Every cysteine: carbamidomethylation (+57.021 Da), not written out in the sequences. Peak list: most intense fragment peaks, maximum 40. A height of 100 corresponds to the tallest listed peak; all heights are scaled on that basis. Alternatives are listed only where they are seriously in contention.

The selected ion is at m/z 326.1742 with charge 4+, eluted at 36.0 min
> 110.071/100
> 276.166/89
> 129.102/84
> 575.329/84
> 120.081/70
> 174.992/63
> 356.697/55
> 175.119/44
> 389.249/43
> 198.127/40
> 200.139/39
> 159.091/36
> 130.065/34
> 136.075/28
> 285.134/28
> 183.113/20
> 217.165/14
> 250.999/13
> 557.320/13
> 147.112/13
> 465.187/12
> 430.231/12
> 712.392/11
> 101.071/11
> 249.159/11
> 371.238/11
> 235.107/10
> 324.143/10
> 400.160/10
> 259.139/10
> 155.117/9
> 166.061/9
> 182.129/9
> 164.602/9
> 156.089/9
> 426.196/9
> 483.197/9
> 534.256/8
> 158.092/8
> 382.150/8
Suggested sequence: KAQDFHWLTR
Confidence in the match: 99%
Not ruled out: none
Mods: none | Molecular formula: C60H88N18O15 | Monoisotopic mass: 1300.6677 Da | Precursor mass error: +0.0 ppm | Intensity explained: 67% | Bonds covered: 8 of 9 | Organism: Homo sapiens | Precursor neutral mass: 1300.668 Da | Residues whose order the peaks leave open: K1-A2
Peak annotations: 175.119 (y1+); 276.166 (y2+); 389.249 (y3+); 575.329 (y4+); 712.392 (y5+); 356.697 (y5++); 430.231 (y6++); 200.139 (b2+); 164.602 (b3++); 158.092 (y1-NH3+); 259.139 (y2-NH3+); 371.238 (y3-H2O+); 557.320 (y4-H2O+); 182.129 (b2-H2O+); 183.113 (b2-NH3+); 156.089 (b3-NH3++); 426.196 (b4-NH3+); 285.134 (int(FH)); 324.143 (int(HW)); 400.160 (int(DFH)); 101.071 (imm(Q)); 110.071 (imm(H)); 120.081 (imm(F)); 159.091 (imm(W))

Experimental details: Taxon: Homo sapiens. The sample: material: ejaculated spermatozoa. Proteolytic enzyme: trypsin. Note that fragmentation was by HCD.